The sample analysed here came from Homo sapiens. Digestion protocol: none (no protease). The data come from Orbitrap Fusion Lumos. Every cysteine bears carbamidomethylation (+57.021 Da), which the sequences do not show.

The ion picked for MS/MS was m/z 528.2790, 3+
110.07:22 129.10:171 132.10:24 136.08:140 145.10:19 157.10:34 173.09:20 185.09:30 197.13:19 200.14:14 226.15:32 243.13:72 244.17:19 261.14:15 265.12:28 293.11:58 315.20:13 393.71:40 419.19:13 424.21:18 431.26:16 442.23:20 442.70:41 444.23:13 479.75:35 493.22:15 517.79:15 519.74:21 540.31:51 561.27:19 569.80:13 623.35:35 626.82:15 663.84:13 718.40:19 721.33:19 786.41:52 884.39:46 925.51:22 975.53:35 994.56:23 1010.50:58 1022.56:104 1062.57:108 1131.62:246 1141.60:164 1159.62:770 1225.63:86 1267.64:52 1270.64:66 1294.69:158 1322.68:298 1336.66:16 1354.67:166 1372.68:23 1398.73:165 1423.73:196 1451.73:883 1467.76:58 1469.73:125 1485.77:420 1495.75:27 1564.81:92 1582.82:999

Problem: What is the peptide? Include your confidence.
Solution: PSKEPERVVHYEI (99%)

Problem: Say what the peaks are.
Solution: 110.07 = immonium H | 132.10 = y1 | 136.08 = immonium Y | 157.10 = b3++ | 185.09 = b2 | 243.13 = y2-H2O | 261.14 = y2 | 265.12 = internal YE-CO | 293.11 = internal YE | 424.21 = y3 | 442.23 = b4 | 561.27 = y4 | 626.82 = y10-H2O++ | 718.40 = internal PERVVH | 994.56 = a9 | 1022.56 = b9 | 1131.62 = a10 | 1141.60 = y9 | 1159.62 = b10 | 1270.64 = y10 | 1294.69 = a11 | 1322.68 = b11 | 1398.73 = y11 | 1423.73 = a12 | 1451.73 = b12 | 1467.76 = y12-H2O | 1485.77 = y12 | 1582.82 = precursor